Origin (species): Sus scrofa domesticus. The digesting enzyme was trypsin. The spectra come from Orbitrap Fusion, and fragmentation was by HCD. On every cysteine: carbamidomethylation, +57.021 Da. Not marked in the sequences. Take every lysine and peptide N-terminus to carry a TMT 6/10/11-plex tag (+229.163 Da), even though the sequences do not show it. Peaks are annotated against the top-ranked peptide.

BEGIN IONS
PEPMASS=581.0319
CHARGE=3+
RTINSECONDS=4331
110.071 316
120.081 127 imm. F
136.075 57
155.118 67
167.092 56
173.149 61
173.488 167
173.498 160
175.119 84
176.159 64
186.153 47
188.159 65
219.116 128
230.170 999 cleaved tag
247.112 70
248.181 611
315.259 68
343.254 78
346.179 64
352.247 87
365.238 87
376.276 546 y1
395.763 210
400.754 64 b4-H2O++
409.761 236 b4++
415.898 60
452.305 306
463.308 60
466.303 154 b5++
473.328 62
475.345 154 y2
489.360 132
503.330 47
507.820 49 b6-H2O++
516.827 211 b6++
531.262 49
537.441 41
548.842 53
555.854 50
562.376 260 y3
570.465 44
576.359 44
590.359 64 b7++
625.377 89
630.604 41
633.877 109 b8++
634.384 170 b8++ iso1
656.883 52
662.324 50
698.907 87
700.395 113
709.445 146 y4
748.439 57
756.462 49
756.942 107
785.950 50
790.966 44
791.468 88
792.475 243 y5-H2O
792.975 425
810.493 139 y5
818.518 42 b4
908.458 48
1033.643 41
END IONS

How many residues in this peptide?
Length: 10 residues.

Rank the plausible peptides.
KGSSITFSVK
Confidence: confident